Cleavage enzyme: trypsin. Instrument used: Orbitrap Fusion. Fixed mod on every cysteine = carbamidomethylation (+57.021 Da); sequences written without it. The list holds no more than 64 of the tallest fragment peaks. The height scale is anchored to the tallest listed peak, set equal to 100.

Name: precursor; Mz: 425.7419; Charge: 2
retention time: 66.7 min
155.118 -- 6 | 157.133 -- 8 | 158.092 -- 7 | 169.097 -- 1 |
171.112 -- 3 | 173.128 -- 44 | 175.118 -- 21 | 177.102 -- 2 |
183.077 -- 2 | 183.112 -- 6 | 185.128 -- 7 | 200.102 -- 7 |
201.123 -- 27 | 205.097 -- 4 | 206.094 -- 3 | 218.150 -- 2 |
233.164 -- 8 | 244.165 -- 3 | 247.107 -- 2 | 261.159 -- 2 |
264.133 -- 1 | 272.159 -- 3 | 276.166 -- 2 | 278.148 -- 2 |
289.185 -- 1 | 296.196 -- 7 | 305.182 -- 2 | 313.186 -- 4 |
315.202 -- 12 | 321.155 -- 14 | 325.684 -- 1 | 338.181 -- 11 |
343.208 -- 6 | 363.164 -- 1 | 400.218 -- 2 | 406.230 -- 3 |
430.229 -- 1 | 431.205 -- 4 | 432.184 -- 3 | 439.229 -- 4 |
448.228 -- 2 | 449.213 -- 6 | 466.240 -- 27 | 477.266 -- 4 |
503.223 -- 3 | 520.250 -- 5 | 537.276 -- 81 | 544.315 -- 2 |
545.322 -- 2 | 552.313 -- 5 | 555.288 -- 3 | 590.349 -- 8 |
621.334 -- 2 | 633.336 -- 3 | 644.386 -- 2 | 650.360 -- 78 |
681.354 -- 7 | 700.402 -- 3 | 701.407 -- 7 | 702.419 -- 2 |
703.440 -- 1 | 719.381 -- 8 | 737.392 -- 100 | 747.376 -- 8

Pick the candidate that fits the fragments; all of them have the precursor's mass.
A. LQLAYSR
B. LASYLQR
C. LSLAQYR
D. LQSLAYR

Option: C; peptide: LSLAQYR. Compare the matched b and y ions: 2 for A, 4 for B, 8 for C and 3 for D.

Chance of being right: 99%
Ion assignments: 157.133 = internal-LA-CO, 158.092 = y_1-NH3, 173.128 = a_2, 175.118 = y_1, 183.112 = b_2-H2O, 185.128 = internal-LA, 200.102 = internal-AQ, 201.123 = b_2, 272.159 = internal-SLA, 296.196 = b_3-H2O, 313.186 = internal-LAQ, 321.155 = y_2-NH3, 325.684 = y_5^2, 338.181 = y_2, 363.164 = internal-AQY, 400.218 = internal-SLAQ, 448.228 = y_3-H2O, 449.213 = y_3-NH3, 466.240 = y_3, 520.250 = y_4-NH3, 537.276 = y_4, 633.336 = y_5-NH3, 650.360 = y_5, 719.381 = y_6-H2O, 737.392 = y_6